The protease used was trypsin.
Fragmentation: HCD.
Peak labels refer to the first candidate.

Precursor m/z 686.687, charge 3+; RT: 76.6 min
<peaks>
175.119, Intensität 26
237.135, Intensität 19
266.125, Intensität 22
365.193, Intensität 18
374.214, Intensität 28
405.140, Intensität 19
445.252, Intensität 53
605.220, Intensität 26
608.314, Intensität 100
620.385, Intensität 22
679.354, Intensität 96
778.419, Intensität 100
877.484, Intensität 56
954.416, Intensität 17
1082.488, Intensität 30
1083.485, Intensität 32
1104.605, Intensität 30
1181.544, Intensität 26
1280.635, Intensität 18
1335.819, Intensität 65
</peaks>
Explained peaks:
175.119,y(1)
237.135,internal VH
266.125,internal HQ
365.193,internal VHQ
374.214,y(4)
405.140,b(3)
445.252,y(5)
605.220,b(5)
608.314,y(6)
679.354,y(7)
778.419,y(8)
877.484,y(9)
954.416,b(8)
1082.488,b(9)
1083.485,b(9) iso1
1104.605,y(11)
1181.544,b(10)
1280.635,b(11)
Assignment: (+27.99)-DFNEALVHQVVVAYAAGAR - 0.85
PTMs: formylation on the N-terminus
Elemental formula: C92H140N26O28
Calculated mass: 2057.0330 Da
Neutral mass: 2057.039 Da
Order taken from the database: D1-N3, E4-A5, L6-H8, A16-A18